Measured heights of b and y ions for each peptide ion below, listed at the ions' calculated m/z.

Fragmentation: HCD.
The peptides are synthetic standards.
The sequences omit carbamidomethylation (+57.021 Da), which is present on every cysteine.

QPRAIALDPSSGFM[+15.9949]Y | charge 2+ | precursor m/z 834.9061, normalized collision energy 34
182.0812 (3%) y1+
226.1186 (1%) b2+
329.1166 (55%) y2+
382.2197 (4%) b3+
433.2481 (3%) b8++
453.2568 (4%) b4+
476.1850 (7%) y3+
481.7745 (2%) b9++
525.2905 (1%) b10++
533.2064 (1%) y4+
566.3409 (9%) b5+
597.3173 (2%) b12++
620.2385 (4%) y5+
637.3780 (10%) b6+
750.4621 (17%) b7+
804.3232 (11%) y7+
865.4890 (100%) b8+
919.3502 (1%) y8+
962.5418 (1%) b9+
1049.5739 (6%) b10+
1136.6058 (3%) b11+
1193.6273 (12%) b12+
1340.6957 (6%) b13+

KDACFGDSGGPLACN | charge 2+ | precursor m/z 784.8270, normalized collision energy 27
133.0608 (7%) y1+
244.1292 (3%) b2+
293.0914 (100%) y2+
315.1663 (4%) b3+
364.1285 (25%) y3+
475.1969 (11%) b4+
498.1980 (3%) b10++
546.7244 (18%) b11++
574.2654 (18%) y5+
603.2664 (18%) b12++
622.2654 (12%) b5+
631.2868 (7%) y6+
638.7850 (21%) b13++
679.2868 (4%) b6+
688.3083 (5%) y7+
718.8003 (8%) b14++
775.3403 (5%) y8+
794.3138 (14%) b7+
881.3458 (8%) b8+
938.3672 (8%) b9+
947.3887 (4%) y10+
995.3887 (29%) b10+
1092.4415 (2%) b11+
1094.4572 (4%) y11+
1205.5255 (31%) b12+
1276.5626 (40%) b13+

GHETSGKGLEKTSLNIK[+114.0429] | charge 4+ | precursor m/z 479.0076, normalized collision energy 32
195.0876 (100%) b2+
261.1557 (20%) y1+
324.1302 (33%) b3+
349.1668 (3%) b7++
374.2398 (9%) y2+
377.6776 (6%) b8++
409.2106 (7%) b12+++
425.1779 (11%) b4+
434.2196 (8%) b9++
438.2213 (3%) b13+++
498.7409 (8%) b10++
512.2100 (6%) b5+
513.9302 (9%) b15+++
551.6249 (11%) b16+++
562.7884 (16%) b11++
569.2314 (17%) b6+
580.3377 (5%) y9++
613.3122 (3%) b12++
619.3339 (4%) y16+++
656.8282 (6%) b13++
688.3988 (4%) y5+
697.3264 (7%) b7+
713.3702 (8%) b14++
754.3478 (4%) b8+
770.3917 (25%) b15++
826.9338 (3%) b16++
996.4745 (7%) b10+

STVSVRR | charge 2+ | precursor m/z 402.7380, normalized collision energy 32
175.1190 (100%) y1+
189.0870 (50%) b2+
259.1639 (12%) y4++
288.1554 (2%) b3+
308.6981 (30%) y5++
331.2201 (6%) y2+
359.2219 (32%) y6++
375.1874 (5%) b4+
430.2885 (8%) y3+
517.3205 (44%) y4+
616.3889 (26%) y5+
630.3569 (18%) b6+
717.4366 (2%) y6+

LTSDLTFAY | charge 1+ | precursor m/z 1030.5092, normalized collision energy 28
182.0812 (4%) y1+
215.1390 (27%) b2+
253.1183 (19%) y2+
400.1867 (11%) y3+
417.1980 (100%) b4+
501.2344 (16%) y4+
530.2820 (33%) b5+
614.3184 (4%) y5+
631.3297 (44%) b6+
778.3981 (34%) b7+
816.3774 (4%) y7+
849.4352 (46%) b8+

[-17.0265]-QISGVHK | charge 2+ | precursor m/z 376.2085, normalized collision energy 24
147.1128 (27%) y1+
225.1234 (14%) b2+
264.1505 (100%) y5++
284.1717 (39%) y2+
312.1554 (18%) b3+
320.6925 (6%) y6++
369.1768 (10%) b4+
383.2401 (9%) y3+
440.2616 (58%) y4+
468.2453 (3%) b5+
527.2936 (97%) y5+
605.3042 (15%) b6+

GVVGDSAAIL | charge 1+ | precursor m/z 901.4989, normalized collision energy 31
157.0972 (14%) b2+
245.1860 (12%) y2+
256.1656 (26%) b3+
313.1870 (12%) b4+
428.2140 (31%) b5+
515.2460 (43%) b6+
586.2831 (47%) b7+
657.3203 (100%) b8+
770.4043 (17%) b9+

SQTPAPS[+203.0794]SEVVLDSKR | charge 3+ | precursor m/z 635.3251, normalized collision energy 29
175.1190 (4%) y1+
216.0979 (100%) b2+
317.1456 (51%) b3+
390.2459 (10%) y3+
485.2354 (6%) b5+
505.2729 (7%) y4+
618.3569 (10%) y5+
710.3699 (9%) y11++
717.4254 (12%) y6+
794.4149 (29%) y13++
816.4938 (3%) y7+
844.9387 (21%) y14++

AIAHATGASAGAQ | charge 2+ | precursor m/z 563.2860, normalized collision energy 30
147.0764 (100%) y1+
185.1284 (1%) b2+
218.1135 (21%) y2+
275.1350 (12%) y3+
346.1721 (5%) y4+
390.7036 (3%) b9++
393.2245 (8%) b4+
426.2221 (6%) b10++
433.2041 (4%) y5+
454.7329 (12%) b11++
464.2616 (11%) b5+
565.3093 (7%) b6+
622.3307 (5%) b7+
693.3679 (20%) b8+
780.3999 (14%) b9+
851.4370 (10%) b10+
908.4584 (36%) b11+
941.4435 (1%) y11+
979.4955 (37%) b12+

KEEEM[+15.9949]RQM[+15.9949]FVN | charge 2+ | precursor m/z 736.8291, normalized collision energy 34
133.0608 (56%) y1+
232.1292 (33%) y2+
258.1448 (29%) b2+
379.1976 (6%) y3+
387.1874 (23%) b3+
474.2162 (19%) b7++
516.2300 (35%) b4+
547.7339 (73%) b8++
621.2681 (100%) b9++
670.8023 (77%) b10++
810.3927 (12%) y6+
819.3665 (12%) b6+
947.4251 (10%) b7+
957.4281 (15%) y7+
1086.4707 (6%) y8+
1094.4604 (8%) b8+
1215.5133 (19%) y9+
1344.5559 (8%) y10+

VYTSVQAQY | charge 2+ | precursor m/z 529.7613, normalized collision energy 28
182.0812 (100%) y1+
263.1390 (28%) b2+
310.1397 (19%) y2+
364.1867 (7%) b3+
381.1768 (12%) y3+
451.2187 (9%) b4+
509.2354 (14%) y4+
550.2871 (16%) b5+
678.3457 (29%) b6+
695.3359 (2%) y6+
749.3828 (14%) b7+
796.3835 (9%) y7+
877.4414 (9%) b8+